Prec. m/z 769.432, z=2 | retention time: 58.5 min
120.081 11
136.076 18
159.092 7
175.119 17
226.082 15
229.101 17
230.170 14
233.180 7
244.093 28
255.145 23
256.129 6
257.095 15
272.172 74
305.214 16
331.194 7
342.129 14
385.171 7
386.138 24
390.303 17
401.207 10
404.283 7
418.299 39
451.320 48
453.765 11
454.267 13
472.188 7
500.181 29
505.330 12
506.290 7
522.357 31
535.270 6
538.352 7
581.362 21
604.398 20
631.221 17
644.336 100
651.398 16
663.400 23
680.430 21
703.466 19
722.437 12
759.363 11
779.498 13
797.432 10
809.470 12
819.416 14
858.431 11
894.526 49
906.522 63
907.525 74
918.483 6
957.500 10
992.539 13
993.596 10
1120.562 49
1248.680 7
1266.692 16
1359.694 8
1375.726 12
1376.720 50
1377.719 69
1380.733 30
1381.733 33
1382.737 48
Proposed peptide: [TMTpro]-IYVVDVGSEPR
Estimated confidence: 0.99
Modified residues: a TMTpro tag on the N-terminus | Molecular formula: C63[13C]7H113N15[15N]2O21 | Calculated mass: 1536.8472 Da | Share of listed intensity explained: 37% | Cleavages seen: 8 of 10 | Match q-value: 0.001 | Neutral mass: 1536.849 Da
Peak labels:
Imm-Y 136.076
y1 175.119
y2-NH3 255.145
y2 272.172
cleaved tag 305.214
a1 390.303
b1 418.299
b2 581.362
y6 644.336
b3 680.430
y7 759.363
b4 779.498
y8 858.431
b5 894.526
y9 957.500
b6 993.596
y10 1120.562
b9-H2O 1248.680
b9 1266.692

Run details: Material from Mus musculus was analysed. Digestion: trypsin. Method used for fragmentation: HCD.